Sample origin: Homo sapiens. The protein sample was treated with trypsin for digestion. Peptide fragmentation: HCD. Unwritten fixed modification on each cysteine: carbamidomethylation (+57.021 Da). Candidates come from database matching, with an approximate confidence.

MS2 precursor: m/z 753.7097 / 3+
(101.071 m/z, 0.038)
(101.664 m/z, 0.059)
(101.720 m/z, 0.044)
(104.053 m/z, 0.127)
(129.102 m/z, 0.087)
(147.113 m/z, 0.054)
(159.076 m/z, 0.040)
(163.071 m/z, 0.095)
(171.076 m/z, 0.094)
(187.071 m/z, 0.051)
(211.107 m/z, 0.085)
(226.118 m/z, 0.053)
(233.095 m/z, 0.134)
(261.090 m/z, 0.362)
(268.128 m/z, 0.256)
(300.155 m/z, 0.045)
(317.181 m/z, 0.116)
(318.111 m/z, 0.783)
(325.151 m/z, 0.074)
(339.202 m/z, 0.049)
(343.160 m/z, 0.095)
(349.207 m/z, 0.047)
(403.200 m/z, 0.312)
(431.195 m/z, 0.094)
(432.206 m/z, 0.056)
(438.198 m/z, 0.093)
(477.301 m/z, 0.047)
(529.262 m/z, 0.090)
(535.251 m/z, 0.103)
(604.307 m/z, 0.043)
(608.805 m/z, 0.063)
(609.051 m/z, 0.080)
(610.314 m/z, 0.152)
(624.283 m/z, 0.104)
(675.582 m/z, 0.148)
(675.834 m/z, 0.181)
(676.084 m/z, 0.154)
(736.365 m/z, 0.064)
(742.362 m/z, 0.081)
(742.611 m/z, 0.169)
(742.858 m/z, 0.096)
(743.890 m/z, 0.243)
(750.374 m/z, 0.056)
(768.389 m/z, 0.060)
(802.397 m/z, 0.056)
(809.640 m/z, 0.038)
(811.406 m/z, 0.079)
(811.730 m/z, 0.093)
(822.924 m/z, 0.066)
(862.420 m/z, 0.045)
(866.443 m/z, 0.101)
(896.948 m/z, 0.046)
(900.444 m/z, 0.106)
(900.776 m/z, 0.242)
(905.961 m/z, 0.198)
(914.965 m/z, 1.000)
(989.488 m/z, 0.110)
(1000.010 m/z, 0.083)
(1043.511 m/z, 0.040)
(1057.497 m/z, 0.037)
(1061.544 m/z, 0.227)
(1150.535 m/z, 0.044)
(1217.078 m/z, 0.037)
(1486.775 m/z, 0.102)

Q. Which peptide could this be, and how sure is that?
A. MEGLPSGTPQSLPKEDDKTTK
Confidence: 0.99

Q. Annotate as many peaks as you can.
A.
Q immonium 101.071
M immonium 104.053
y1-H2O 129.102
y1 147.113
GT internal 159.076
EG internal 187.071
PQ internal 226.118
a2 233.095
b2 261.090
EGL internal 300.155
b3 318.111
PSGT internal 343.160
y3 349.207
a4 403.200
b4 431.195
y4 477.301
y13^2 743.890
y15^2 822.924
y16^2 866.443
y17-H2O^2 905.961
y17^2 914.965
y19^2 1000.010
y9 1061.544
y13 1486.775

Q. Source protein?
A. Protein piccolo (PCLO, Q9Y6V0), residues 1295 to 1315.